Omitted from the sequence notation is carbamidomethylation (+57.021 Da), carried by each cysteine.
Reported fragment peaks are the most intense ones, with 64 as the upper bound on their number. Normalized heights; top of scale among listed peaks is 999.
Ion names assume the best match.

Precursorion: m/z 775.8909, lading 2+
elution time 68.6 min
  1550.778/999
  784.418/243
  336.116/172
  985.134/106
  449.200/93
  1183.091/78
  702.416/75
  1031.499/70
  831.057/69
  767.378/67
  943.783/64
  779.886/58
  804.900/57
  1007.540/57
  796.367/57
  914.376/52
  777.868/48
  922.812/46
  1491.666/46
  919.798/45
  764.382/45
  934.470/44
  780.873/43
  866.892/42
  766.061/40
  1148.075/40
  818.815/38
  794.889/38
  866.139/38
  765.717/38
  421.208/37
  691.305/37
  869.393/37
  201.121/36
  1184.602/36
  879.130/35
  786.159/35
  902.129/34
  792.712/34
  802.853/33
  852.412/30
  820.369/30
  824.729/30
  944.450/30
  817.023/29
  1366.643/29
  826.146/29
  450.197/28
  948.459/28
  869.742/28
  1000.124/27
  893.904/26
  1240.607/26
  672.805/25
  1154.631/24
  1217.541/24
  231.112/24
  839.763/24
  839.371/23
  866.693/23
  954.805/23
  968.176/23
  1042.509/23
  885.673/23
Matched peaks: 336.116 = b3, 449.200 = b4, 421.208 = a4, 767.378 = p-NH3²⁺, 1550.778 = p
Peptide call: GDYIPDFGPLELSK
How sure: 60%

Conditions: organism=Cuniculiplasma divulgatum. The peptides result from digestion with trypsin.